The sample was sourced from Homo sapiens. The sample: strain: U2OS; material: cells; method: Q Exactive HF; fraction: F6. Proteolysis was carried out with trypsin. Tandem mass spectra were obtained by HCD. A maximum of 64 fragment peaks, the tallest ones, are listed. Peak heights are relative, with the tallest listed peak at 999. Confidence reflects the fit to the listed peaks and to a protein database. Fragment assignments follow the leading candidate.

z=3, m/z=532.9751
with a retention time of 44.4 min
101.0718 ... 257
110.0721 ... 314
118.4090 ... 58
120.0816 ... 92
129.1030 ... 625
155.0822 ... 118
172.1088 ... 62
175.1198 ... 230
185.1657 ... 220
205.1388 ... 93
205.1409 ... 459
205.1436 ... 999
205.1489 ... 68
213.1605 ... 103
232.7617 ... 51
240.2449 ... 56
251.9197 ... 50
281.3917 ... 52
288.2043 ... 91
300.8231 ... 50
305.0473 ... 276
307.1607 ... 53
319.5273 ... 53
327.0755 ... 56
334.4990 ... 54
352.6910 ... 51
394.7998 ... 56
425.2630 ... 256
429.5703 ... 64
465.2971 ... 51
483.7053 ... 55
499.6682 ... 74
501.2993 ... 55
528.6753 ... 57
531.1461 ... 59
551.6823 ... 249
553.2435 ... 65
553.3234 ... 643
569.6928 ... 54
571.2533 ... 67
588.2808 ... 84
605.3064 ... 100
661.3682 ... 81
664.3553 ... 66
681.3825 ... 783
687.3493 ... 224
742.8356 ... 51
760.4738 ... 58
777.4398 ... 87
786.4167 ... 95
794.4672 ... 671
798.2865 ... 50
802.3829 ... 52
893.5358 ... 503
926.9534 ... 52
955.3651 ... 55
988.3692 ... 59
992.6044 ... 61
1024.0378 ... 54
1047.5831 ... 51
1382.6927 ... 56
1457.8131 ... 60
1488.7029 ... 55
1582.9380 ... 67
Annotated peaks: 101.0718 immonium Q | 110.0721 immonium H | 120.0816 immonium F | 172.1088 b1 | 175.1198 y1 | 185.1657 VL-CO internal | 213.1605 VL internal | 288.2043 y2 | 352.6910 b6++ | 425.2630 y3 | 553.3234 y4 | 588.2808 b5-NH3 | 605.3064 b5 | 664.3553 y5-NH3 | 681.3825 y5 | 687.3493 b6-NH3 | 777.4398 y6-NH3 | 786.4167 b7-NH3 | 794.4672 y6 | 893.5358 y7 | 992.6044 y8
Assignment: (carb)-KFTNAVVLQQHIR
How sure: firm, 99%
Molecular formula: C71H117N23O19; Precursor mass error: +8.7 ppm; Explained intensity: 51%; Backbone bonds with an ion: 9 of 12; Residues the ladder does not order: F2-A5